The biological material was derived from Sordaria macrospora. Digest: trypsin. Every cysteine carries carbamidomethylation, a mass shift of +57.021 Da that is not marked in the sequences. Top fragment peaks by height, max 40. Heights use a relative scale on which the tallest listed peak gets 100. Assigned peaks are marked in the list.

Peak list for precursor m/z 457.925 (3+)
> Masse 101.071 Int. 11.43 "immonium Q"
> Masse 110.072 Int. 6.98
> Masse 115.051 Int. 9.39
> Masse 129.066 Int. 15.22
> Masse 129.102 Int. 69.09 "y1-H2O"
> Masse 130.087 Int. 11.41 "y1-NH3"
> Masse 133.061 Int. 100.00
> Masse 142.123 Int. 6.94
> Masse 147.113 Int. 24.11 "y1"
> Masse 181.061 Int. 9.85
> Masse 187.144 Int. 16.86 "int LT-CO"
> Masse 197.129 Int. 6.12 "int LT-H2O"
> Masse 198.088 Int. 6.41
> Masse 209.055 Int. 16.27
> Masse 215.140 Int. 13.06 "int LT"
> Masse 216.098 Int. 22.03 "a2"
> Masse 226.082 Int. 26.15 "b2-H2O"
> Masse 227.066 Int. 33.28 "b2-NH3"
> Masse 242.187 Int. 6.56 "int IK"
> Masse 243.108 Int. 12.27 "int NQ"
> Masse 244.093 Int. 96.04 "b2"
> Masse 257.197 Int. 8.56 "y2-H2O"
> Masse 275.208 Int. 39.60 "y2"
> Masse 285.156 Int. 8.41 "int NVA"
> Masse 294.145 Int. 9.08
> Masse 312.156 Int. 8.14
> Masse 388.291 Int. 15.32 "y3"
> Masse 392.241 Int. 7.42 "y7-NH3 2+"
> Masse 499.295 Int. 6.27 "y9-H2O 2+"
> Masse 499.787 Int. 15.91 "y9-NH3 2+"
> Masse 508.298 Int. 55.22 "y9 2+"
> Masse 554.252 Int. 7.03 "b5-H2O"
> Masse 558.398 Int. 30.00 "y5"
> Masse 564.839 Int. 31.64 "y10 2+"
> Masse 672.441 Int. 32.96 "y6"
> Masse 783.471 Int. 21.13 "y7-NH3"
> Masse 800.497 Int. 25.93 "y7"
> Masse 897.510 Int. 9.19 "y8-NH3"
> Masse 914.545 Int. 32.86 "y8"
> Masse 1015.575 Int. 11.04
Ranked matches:
1) DQLTNQNVAIKK [0.99]
PTMs: none; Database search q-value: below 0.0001; Protein: Mitogen-activated protein kinase (SMACR_09127, A0A8S8ZEY7); Protein's organism: Sordaria macrospora; Observed mass: 1370.753 Da